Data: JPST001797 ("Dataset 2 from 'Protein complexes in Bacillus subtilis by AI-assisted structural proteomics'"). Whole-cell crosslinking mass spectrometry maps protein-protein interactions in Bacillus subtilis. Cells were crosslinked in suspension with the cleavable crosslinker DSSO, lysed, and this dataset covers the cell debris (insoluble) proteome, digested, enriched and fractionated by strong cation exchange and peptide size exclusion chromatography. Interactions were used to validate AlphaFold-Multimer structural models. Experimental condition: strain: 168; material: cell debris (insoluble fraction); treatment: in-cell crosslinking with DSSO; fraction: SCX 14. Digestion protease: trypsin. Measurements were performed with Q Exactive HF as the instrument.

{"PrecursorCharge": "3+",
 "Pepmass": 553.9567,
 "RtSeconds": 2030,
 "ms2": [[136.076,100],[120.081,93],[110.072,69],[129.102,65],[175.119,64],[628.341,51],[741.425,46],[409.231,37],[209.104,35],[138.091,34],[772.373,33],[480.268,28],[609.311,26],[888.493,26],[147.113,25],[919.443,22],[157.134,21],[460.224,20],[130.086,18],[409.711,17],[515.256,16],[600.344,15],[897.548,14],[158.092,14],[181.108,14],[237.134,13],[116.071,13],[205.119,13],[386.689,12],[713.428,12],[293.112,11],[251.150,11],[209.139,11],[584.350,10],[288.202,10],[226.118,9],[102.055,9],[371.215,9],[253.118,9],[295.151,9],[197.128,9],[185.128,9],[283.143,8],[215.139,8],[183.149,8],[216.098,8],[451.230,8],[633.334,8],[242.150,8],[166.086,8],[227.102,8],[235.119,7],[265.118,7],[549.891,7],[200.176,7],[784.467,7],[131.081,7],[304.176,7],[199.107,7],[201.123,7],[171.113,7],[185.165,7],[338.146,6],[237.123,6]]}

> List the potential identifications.
1) RQETIIFYEAPHR 99%

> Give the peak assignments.
175.12  y1
409.23  y3
205.12  y3^2+
480.27  y4
609.31  y5
772.37  y6
386.69  y6^2+
919.44  y7
460.22  y7^2+
515.26  b4
628.34  b5
741.43  b6
371.22  b6^2+
888.49  b7
158.09  y1-NH3
295.15  y2-NH3
600.34  a5
713.43  a6
197.13  internal TI-H2O
215.14  internal TI
235.12  internal PH
265.12  internal YE-CO
293.11  internal YE
102.06  imm. E
110.07  imm. H
120.08  imm. F
136.08  imm. Y

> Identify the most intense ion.
m/z 136.076 is imm. Y: the immonium ion of tyrosine.

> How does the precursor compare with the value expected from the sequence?
The calculated value is m/z 553.9582, and the resulting error is -2.8 ppm.